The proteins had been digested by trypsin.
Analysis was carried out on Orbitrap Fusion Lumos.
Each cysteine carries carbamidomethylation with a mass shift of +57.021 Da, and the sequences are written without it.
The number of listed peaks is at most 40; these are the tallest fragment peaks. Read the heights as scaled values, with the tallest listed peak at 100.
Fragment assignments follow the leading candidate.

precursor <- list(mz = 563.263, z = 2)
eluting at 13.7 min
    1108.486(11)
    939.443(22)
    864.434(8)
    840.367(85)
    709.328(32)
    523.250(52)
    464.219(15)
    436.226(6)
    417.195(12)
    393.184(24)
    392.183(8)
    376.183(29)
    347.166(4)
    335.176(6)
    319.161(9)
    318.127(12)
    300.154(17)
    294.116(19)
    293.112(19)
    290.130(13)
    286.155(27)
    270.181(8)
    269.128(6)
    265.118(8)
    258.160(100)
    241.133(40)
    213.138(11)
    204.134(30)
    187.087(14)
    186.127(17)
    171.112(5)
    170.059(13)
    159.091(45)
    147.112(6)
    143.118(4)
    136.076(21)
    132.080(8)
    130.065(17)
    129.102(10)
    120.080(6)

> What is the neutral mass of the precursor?
1124.511 Da. Working: subtract the proton mass 1.00728 from the m/z, then multiply by 2.

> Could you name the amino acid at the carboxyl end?
The residue is lysine (K).

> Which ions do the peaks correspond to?
258.160 a2
840.367 y7
523.250 y5
159.091 imm. W
709.328 y6
204.134 y2
376.183 y4
286.155 b2
939.443 y8
290.130 int(MW-CO)
318.127 int(MW)
417.195 b3
129.102 y1-H2O
319.161 y3
120.080 imm. F
147.112 y1

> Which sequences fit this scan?
WVMWFGDGK
Estimated confidence: secure

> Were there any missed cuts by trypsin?
There are none.

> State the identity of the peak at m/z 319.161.
The signal at m/z 319.161 corresponds to y3, namely the last 3 residues (DGK), charge 1+.

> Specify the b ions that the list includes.
b2 and b3.